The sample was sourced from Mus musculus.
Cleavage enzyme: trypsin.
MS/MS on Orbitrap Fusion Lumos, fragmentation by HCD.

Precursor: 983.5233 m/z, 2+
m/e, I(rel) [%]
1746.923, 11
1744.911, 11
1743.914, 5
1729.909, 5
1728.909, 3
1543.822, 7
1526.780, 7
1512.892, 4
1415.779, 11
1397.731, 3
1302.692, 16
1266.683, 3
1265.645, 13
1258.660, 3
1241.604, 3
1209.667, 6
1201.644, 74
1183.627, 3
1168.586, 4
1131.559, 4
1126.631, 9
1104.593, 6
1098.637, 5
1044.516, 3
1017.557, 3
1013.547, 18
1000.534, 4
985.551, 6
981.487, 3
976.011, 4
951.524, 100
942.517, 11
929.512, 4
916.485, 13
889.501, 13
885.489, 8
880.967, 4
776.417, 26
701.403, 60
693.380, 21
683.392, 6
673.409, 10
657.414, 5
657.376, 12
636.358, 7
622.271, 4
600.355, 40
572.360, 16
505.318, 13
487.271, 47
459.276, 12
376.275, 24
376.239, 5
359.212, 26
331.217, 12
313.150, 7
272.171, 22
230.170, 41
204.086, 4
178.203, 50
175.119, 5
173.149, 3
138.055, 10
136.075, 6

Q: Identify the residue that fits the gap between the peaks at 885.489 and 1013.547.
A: The observed gap, 128.058, agrees with the residue mass of glutamine (Q), 128.059.

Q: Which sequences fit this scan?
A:
1. (tmt)-EQLTPSQLM(ox)GMEK(tmt)	99%

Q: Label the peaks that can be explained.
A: 230.170 [intact tag], 313.150 [internal PSQ], 331.217 [a1], 359.212 [b1], 376.275 [y1], 459.276 [a2], 487.271 [b2], 505.318 [y2], 572.360 [a3], 600.355 [b3], 636.358 [y3], 673.409 [a4], 683.392 [b4-H2O], 693.380 [y4], 701.403 [b4], 776.417 [y5-CH4SO], 885.489 [b6], 889.501 [y6-CH4SO], 951.524 [prec-CH4SO^2], 985.551 [a7], 1013.547 [b7], 1017.557 [y7-CH4SO], 1098.637 [a8], 1104.593 [y8-CH4SO], 1126.631 [b8], 1168.586 [y8], 1201.644 [y9-CH4SO], 1209.667 [b9-CH4SO], 1265.645 [y9], 1266.683 [b10-CH4SO], 1302.692 [y10-CH4SO], 1397.731 [b11-CH4SO], 1415.779 [y11-CH4SO], 1526.780 [b12-CH4SO]